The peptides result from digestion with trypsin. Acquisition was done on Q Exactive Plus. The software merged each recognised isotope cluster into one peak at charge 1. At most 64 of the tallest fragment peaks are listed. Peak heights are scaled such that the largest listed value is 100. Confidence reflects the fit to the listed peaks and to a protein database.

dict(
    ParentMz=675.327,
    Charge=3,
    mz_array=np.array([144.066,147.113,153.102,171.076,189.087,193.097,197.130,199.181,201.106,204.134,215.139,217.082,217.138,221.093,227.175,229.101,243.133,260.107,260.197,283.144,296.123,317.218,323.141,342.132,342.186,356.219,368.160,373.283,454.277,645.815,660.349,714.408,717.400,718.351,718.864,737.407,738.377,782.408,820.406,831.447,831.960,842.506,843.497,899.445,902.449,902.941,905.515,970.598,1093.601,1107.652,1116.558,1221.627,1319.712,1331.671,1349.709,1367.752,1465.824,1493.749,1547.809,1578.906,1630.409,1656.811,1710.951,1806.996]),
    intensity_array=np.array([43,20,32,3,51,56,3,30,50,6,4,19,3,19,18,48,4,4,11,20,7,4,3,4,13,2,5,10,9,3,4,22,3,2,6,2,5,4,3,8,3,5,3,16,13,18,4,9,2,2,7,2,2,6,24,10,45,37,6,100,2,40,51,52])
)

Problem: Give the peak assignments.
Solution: 147.113 is y_1; 204.134 is y_2; 317.218 is y_3; 454.277 is y_4; 1349.709 is y_11; 718.864 is y_12^2; 1493.749 is y_13; 1656.811 is y_14; 902.449 is y_15^2; 221.093 is b_2; 368.160 is b_3; 738.377 is y_13-H2O^2; 193.097 is a_2

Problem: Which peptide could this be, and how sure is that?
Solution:
#1 GYFYGSFADRYKDHLGK (confidence 0.99)